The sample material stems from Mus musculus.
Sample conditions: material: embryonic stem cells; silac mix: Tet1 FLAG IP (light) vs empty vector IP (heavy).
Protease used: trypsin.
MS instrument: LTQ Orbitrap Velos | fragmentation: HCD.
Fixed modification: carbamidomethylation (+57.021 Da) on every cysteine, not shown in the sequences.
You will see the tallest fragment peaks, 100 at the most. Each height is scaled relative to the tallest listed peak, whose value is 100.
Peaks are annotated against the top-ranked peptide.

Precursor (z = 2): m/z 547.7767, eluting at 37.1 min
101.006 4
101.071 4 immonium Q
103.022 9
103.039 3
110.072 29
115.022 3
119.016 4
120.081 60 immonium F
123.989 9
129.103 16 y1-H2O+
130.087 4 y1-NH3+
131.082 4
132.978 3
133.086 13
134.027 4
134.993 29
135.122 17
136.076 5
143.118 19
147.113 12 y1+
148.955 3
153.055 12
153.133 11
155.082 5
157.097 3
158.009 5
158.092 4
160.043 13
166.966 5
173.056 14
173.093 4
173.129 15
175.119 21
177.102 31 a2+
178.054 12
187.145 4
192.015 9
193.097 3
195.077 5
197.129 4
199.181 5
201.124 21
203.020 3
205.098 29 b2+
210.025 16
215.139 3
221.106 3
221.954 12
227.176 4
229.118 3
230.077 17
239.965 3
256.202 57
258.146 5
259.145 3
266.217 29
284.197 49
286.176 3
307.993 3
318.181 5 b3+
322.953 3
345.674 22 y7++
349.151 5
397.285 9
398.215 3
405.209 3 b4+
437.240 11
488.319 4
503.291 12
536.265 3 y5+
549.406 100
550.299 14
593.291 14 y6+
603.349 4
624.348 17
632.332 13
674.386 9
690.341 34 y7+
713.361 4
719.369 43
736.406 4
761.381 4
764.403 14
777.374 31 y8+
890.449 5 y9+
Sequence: GFLSPGSQSSK
Estimated probability: 0.99
Other possibilities: none
Calculated mass: 1093.5404 Da
Cleavages seen: 6 of 10
Source protein: Telomere-associated protein RIF1 (Rif1, Q6PR54)
Protein positions: 2205-2215
Taxon: Mus musculus
Precursor neutral mass: 1093.539 Da
Order taken from the database: G1-F2, S7-S10